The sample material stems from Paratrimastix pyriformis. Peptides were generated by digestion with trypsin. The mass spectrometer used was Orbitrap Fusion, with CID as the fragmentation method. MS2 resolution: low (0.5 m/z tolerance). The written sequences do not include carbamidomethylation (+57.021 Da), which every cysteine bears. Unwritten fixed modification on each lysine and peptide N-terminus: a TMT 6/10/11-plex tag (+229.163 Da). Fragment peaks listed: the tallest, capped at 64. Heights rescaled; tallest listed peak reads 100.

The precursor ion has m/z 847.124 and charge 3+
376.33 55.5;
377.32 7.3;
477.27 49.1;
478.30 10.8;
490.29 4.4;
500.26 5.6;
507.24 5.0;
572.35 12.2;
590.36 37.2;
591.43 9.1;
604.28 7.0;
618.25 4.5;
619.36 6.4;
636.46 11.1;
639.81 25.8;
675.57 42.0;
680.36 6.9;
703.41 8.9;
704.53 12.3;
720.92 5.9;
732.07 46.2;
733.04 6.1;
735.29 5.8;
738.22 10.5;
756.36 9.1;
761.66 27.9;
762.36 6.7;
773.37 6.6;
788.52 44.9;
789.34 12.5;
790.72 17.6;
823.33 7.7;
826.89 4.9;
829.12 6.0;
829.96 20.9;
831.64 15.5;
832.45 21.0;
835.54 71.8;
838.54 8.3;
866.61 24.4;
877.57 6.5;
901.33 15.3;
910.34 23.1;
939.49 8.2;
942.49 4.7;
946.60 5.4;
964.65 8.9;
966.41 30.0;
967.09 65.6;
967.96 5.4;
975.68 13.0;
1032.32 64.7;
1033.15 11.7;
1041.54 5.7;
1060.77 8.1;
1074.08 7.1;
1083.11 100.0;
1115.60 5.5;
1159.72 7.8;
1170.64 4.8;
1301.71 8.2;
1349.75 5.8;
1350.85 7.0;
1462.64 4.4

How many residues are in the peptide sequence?
20 residues long.

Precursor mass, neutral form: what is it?
(m/z − 1.00728) × 3 = 2538.350 Da.

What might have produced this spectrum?
QMEMGDSQAAALISSSLLTK
Certainty: 99%

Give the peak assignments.
1032.32 b18(2+), 376.33 y1, 477.27 y2, 732.07 b12(2+), 788.52 b13(2+), 675.57 b11(2+), 590.36 y3, 966.41 b17-H2O(2+), 639.81 b10(2+), 866.61 b15-H2O(2+), 790.72 y5, 975.68 b17(2+), 572.35 y3-H2O, 478.30 y2 iso1, 591.43 y3 iso1, 964.65 y7, 703.41 y4, 1060.77 y8-NH3, 377.32 y1 iso1, 877.57 y6, 1349.75 b11, 946.60 y7-H2O, 618.25 b3, 1462.64 b12

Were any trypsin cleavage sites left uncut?
None were missed.

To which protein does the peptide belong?
CDK5 regulatory subunit-associated protein 3 (PAPYR_170, A0ABQ8UWW2), residues 416 to 435.

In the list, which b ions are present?
b3, b10, b11, b12, b13, b17 and b18.

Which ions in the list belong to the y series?
y1, y2, y3, y4, y5, y6 and y7.